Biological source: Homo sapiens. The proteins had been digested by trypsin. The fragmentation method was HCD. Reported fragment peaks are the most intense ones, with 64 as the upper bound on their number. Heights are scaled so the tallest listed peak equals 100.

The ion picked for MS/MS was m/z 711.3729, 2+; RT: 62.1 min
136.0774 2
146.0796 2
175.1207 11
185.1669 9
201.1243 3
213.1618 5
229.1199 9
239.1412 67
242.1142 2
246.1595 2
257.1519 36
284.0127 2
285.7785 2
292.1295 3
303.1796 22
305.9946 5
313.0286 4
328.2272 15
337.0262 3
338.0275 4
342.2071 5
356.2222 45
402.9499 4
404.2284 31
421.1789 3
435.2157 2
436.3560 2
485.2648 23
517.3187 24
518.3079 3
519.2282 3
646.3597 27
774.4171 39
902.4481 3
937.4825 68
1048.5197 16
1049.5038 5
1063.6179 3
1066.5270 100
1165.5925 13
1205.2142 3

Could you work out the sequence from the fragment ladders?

The 2+ precursor at m/z 711.3729 corresponds to a neutral mass of 1420.731 Da.

We read the y series from the C-terminus, starting from water plus a proton (19.018):
y1 175.1207: +156.1029 = R
y2 246.1595: +71.0388 = A
y3 303.1796: +57.0201 = G
y4 404.2284: +101.0488 = T
y5 517.3187: +113.0903 = L/I
y6 646.3597: +129.0410 = E
y7 774.4171: +128.0574 = Q
y8 937.4825: +163.0654 = Y
y9 1066.5270: +129.0445 = E
y10 1165.5925: +99.0655 = V
The gap from the last y ion to the whole peptide (MH+) is 256.15, which corresponds to a gap that may be K + Q (this step gives no order)

Beginning at a proton (1.007), read the b ions from the N-terminus:
b2 257.1519: +256.1446 = a gap that may be K + Q (this step gives no order)
b3 356.2222: +99.0703 = V
b4 485.2648: +129.0426 = E

Combined: <256.1446>VEYQELTGAR. These steps give only the mass of each gap. L is written for L/I.

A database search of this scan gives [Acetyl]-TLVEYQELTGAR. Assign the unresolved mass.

[Acetyl]-TL weighs 256.142, for the gap of 256.1446.
Calculated mass 1420.720 Da; observed 1420.731 Da.

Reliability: very high, 99%
Interpreted peaks: {"y1": 175.1207, "y2": 246.1595, "y3": 303.1796, "y4": 404.2284, "y5": 517.3187, "y6": 646.3597, "y7": 774.4171, "y8": 937.4825, "y9": 1066.5270, "y10": 1165.5925, "b2": 257.1519, "b3": 356.2222, "b4": 485.2648, "y9-H2O": 1048.5197, "y9-NH3": 1049.5038, "b2-H2O": 239.1412, "a3": 328.2272, "internal-LV-CO": 185.1669, "internal-VE-CO": 201.1243, "internal-LV": 213.1618, "internal-VE": 229.1199, "internal-YQ": 292.1295, "internal-LVE": 342.2071, "internal-EYQ": 421.1789, "immonium Y": 136.0774}